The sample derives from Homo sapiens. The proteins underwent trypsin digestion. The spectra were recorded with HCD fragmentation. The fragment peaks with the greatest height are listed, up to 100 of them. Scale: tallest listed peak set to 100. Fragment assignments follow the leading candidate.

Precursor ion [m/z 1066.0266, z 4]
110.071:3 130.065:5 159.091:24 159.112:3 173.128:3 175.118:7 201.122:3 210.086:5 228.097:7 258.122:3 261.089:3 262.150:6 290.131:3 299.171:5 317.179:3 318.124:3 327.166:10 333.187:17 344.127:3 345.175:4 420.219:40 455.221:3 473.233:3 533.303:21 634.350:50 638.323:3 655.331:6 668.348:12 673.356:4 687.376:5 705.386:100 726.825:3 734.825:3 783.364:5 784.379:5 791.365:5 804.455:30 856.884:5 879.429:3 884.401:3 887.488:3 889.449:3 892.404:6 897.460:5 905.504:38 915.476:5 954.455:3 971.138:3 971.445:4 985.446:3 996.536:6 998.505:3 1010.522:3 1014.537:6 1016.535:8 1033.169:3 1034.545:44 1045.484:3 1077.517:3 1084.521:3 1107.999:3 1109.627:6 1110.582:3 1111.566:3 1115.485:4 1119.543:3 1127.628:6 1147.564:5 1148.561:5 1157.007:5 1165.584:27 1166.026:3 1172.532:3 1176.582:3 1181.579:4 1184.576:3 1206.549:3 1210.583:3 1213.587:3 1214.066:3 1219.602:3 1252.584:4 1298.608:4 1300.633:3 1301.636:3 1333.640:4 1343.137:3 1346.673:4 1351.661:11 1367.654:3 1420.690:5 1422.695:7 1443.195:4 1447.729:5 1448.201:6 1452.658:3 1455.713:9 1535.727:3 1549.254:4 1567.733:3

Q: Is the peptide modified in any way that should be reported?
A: Yes, the peptide is modified: oxidation on M27.

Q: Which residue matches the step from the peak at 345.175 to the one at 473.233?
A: Subtraction gives 128.058, which matches the residue mass of glutamine (Q) (128.059).

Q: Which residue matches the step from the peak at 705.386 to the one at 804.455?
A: With a residue mass of 99.068, valine (V) matches the gap of 99.069.

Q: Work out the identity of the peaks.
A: [(110.071, "imm. H"), (159.091, "imm. W"), (173.128, "internal SI-CO"), (175.118, "y1"), (201.122, "internal SI"), (228.097, "b3-H2O"), (258.122, "internal AW"), (261.089, "internal ME"), (262.150, "y2"), (290.131, "internal WM-CO"), (299.171, "internal GQI"), (317.179, "a4"), (318.124, "internal WM"), (327.166, "b4-H2O"), (333.187, "y3"), (345.175, "b4"), (420.219, "y4"), (455.221, "b5-H2O"), (473.233, "b5"), (533.303, "y5"), (634.350, "y6"), (673.356, "b7"), (687.376, "y7-H2O"), (705.386, "y7"), (784.379, "b8-H2O"), (804.455, "y8"), (887.488, "y9-H2O"), (897.460, "b9-H2O"), (905.504, "y9"), (915.476, "b9"), (954.455, "y18-NH3^2"), (996.536, "b10-H2O"), (1014.537, "b10"), (1016.535, "y10-H2O"), (1034.545, "y10"), (1045.484, "y29^3"), (1109.627, "b11-H2O"), (1127.628, "b11"), (1147.564, "y11-H2O"), (1148.561, "y11-NH3"), (1165.584, "y11"), (1346.673, "b26^2"), (1351.661, "y12"), (1422.695, "y13"), (1455.713, "b28^2"), (1535.727, "y29-CH4SO^2"), (1567.733, "y29^2")]

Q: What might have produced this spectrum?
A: GTSVQSIELVLPPHANHHGNTFGGQIM[+15.9949]AWMETVATISASR (0.99)

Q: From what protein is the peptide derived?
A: Acetyl-coenzyme A thioesterase (ACOT12, Q8WYK0), residues 180 to 219.

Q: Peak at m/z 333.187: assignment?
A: The peak at m/z 333.187 belongs to y3, i.e. the last 3 residues (ASR), charge 1+.